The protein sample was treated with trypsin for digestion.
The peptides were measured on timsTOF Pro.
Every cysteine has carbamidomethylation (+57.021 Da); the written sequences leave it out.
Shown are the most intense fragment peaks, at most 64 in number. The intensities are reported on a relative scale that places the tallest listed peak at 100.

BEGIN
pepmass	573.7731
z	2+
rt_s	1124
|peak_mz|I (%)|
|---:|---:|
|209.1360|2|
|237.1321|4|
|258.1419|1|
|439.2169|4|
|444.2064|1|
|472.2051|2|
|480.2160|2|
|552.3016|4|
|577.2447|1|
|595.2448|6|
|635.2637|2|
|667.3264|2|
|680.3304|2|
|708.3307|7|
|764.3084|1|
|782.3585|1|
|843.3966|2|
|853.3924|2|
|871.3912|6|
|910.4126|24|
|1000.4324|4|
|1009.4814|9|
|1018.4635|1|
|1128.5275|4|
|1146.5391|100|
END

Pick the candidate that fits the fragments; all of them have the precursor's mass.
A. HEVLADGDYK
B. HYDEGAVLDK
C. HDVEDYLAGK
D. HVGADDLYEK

D
In terms of matched b and y ions, the counts are 2 for A, 2 for B, 3 for C and 13 for D.

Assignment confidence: 99%
Assigned peaks:
precursor: 1146.5391
y8: 910.4126
y9: 1009.4814
b7: 708.3307
b6: 595.2448
b8: 871.3912
b9: 1000.4324
y3: 439.2169
y4: 552.3016
b2: 237.1321
a8: 843.3966
a7: 680.3304
a2: 209.1360
b5: 480.2160
y5: 667.3264
y7: 853.3924
y2-18: 258.1419
y6: 782.3585